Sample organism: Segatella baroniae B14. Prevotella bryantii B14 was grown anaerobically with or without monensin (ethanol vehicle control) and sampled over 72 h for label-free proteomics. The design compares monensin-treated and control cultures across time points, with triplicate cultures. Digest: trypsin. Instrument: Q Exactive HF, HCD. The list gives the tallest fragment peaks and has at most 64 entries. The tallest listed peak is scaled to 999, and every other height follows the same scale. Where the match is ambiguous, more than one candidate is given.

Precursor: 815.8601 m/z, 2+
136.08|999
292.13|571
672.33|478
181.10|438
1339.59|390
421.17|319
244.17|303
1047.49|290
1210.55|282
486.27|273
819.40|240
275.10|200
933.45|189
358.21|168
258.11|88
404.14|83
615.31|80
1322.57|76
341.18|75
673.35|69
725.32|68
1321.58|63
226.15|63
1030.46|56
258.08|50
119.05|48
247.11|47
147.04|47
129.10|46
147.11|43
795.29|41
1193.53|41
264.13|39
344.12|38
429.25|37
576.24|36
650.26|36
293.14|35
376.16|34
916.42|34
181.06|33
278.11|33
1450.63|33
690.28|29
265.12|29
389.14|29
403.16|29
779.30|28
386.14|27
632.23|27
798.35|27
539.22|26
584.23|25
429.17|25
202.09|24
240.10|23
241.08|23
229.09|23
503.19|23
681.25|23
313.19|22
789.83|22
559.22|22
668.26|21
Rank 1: YQEYNNFGEGANPK 99%
Precursor error: -0.2 ppm
Backbone bonds with an ion: 12 of 13
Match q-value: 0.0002
Source protein: Pectinesterase (PBR_0733, D8DT54)
Residues: 279-292
Organism: Segatella baroniae
Measured neutral mass: 1629.706 Da
Residues the ladder does not order: Y1-Q2
Fragment matches:
129.10 y1-H2O
136.08 imm. Y
147.11 y1
226.15 y2-H2O
229.09 int NN
240.10 int QE-H2O
244.17 y2
258.11 int QE
264.13 a2
275.10 b2-NH3
278.11 int YN
292.13 b2
341.18 y3-NH3
358.21 y3
403.16 b3-H2O
404.14 b3-NH3
421.17 b3
429.25 y4
486.27 y5
584.23 b4
615.31 y6
672.33 y7
681.25 b5-NH3
725.32 y13-H2O 2+
795.29 b6-NH3
819.40 y8
916.42 y9-NH3
933.45 y9
1030.46 y10-NH3
1047.49 y10
1193.53 y11-NH3
1210.55 y11
1321.58 y12-H2O
1322.57 y12-NH3
1339.59 y12
1450.63 y13-NH3